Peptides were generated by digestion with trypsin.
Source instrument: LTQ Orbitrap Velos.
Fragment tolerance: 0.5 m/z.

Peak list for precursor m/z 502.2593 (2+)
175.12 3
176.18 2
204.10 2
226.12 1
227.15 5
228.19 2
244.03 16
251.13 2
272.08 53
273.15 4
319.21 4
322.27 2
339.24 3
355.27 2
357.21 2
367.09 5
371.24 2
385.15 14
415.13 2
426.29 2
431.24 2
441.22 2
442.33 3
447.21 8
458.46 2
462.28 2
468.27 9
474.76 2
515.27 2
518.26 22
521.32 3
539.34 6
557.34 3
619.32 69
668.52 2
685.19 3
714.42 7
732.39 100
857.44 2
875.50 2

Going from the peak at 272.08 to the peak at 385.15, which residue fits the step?
Gap: 113.07 | Match: leucine or isoleucine (L/I) | Residue mass: 113.08

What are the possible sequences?
DGVITAQDGK
Probability: 99%
Lower-ranked matches: nothing close

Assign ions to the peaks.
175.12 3 ?
176.18 2 ?
204.10 2 y2+
226.12 1 ?
227.15 5 ?
228.19 2 ?
244.03 16 a3+
251.13 2 ?
272.08 53 b3+
273.15 4 ?
319.21 4 y3+
322.27 2 ?
339.24 3 ?
355.27 2 ?
357.21 2 a4+
367.09 5 ?
371.24 2 ?
385.15 14 b4+
415.13 2 ?
426.29 2 ?
431.24 2 ?
441.22 2 ?
442.33 3 ?
447.21 8 y4+
458.46 2 ?
462.28 2 ?
468.27 9 b5-H2O+
474.76 2 ?
515.27 2 ?
518.26 22 y5+
521.32 3 ?
539.34 6 b6-H2O+
557.34 3 b6+
619.32 69 y6+
668.52 2 ?
685.19 3 ?
714.42 7 y7-H2O+
732.39 100 y7+
857.44 2 b9+
875.50 2 ?

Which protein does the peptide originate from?
Chaperonin HSP60, mitochondrial (O97130), residues 179 to 188; number of other genes with the same peptide: 3.

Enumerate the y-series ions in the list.
y2, y3, y4, y5, y6 and y7.